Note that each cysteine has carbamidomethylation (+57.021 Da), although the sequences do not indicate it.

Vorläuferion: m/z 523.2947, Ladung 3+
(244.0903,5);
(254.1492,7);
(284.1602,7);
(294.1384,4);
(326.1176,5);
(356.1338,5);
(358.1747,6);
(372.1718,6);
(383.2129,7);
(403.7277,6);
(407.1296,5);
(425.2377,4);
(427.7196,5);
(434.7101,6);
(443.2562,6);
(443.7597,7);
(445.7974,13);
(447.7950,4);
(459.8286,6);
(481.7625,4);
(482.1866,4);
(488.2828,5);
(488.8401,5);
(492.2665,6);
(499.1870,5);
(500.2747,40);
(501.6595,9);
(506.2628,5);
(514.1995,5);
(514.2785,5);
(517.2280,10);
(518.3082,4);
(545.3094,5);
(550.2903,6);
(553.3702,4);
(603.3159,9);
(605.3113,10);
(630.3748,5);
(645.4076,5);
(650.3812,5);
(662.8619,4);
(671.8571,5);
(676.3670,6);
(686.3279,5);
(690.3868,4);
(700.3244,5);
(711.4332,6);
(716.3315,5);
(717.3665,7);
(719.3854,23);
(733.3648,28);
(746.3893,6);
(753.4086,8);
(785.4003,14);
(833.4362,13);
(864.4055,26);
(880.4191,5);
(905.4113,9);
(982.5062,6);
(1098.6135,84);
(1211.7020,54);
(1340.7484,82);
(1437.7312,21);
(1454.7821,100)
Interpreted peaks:
518.31	y4
443.26	y7^2 +NPR
500.27	y8^2 +N
1098.61	y9 +V
1211.70	y10 +I
1340.75	y11 +E
1454.78	y12 +N
719.39	y12-17^2
244.09	internal-NE
Top hit: INEIVNNPRPFVR
Confidence: almost certain, 99%
Chemical formula: C70H114N22O19
Monoisotopic mass: 1566.8631 Da
Matched intensity: 50%
Bonds covered: 7 of 12
Species: Caulobacter vibrioides
Neutral mass: 1566.862 Da
Order not fixed by the main ion series: N7-R9, P10-R13

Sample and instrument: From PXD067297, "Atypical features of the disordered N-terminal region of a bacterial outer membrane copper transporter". Sample species: Caulobacter vibrioides NA1000. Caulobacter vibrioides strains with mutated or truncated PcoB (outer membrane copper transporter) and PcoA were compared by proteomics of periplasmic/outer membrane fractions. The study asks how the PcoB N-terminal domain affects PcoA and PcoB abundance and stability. Recorded for this sample: strain: NA1000; medium: PYE. enzyme=trypsin. Acquisition instrument: timsTOF Pro.